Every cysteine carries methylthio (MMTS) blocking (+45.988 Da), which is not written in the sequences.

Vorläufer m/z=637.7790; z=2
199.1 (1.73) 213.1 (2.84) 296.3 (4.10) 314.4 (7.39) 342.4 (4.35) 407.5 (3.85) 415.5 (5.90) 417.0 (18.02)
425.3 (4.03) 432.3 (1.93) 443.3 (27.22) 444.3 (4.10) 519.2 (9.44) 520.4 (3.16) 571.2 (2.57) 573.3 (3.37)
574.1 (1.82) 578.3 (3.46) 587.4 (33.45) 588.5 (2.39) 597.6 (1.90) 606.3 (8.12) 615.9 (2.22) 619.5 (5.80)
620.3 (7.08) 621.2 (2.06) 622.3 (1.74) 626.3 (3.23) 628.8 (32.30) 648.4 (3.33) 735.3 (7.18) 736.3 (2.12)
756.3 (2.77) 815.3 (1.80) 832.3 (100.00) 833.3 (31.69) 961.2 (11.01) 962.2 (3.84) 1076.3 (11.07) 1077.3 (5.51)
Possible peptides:
#1 TPDEPSESQER | 99%
PTMs: none
Calculated mass: 1273.5422 Da
Precursor mass error: +0.9 ppm
Explained intensity: 79%
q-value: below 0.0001
Source protein: Microtubule-associated protein (BEMITA_LOCUS13166, A0A9P0APD7)
Location: 342-352
Measured neutral mass: 1273.543 Da
Stretches of unproven order: Q9-R11
Fragment annotation:
mz,ion
199.1,b2
417.0,y7++
432.3,y3
443.3,b4
444.3,b4 M+1
519.2,y4
520.4,y4 M+1
587.4,y10++
628.8,precursor-H2O++
648.4,y5
735.3,y6
736.3,y6 M+1
756.3,b7
832.3,y7
833.3,y7 M+1
961.2,y8
962.2,y8 M+1
1076.3,y9
1077.3,y9 M+1

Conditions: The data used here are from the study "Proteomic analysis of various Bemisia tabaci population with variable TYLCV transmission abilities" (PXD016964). Organism of origin: Bemisia tabaci. Sample conditions: material: whole adult insects; medium: cotton seedlings. The enzyme used for digestion was trypsin. Tandem mass spectra were obtained on LTQ Orbitrap Velos. Fragment m/z values are accurate only to about 0.5.